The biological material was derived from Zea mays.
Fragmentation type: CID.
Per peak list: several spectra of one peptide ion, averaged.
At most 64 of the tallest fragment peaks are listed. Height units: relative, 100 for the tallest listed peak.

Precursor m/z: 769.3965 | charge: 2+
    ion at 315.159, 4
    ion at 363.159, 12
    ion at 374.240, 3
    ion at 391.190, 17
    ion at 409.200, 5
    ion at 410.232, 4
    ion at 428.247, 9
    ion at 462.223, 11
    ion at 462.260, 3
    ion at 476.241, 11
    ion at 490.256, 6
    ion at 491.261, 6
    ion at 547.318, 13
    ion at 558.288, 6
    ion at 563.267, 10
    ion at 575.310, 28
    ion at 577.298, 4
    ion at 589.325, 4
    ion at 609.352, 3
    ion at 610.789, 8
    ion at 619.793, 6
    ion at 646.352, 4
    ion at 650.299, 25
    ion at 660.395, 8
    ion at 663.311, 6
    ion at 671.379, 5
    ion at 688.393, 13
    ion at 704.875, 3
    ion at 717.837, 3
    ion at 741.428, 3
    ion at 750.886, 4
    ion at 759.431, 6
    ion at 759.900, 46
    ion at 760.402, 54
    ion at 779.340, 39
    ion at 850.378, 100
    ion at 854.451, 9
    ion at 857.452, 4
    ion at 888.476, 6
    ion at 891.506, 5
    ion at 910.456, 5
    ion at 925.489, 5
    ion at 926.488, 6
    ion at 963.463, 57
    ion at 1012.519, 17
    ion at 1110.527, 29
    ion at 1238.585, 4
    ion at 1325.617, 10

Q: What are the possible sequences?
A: LVSQFIAESTASER
Certainty: 0.99

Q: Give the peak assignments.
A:
850.378,y8
963.463,y9
779.340,y7
1110.527,y10
575.310,b5
650.299,y6
391.190,y3
688.393,b6
547.318,a5
363.159,int(SQF)
462.223,y4
476.241,int(SQFI)
1325.617,y12
563.267,y5
428.247,b4
610.789,y11-18(2+)
660.395,a6
558.288,b5-17
619.793,y11(2+)
888.476,b8
759.431,b7
663.311,y12(2+)
410.232,b4-18
1238.585,y11
315.159,int(VSQ)
741.428,b7-18

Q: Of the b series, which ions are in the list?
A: b4, b5, b6, b7 and b8.

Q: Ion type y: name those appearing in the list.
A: y3, y4, y5, y6, y7, y8, y9, y10, y11 and y12.

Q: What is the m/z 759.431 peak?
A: The ion at m/z 759.431 is b7, corresponding to the first 7 residues (LVSQFIA), charge 1+.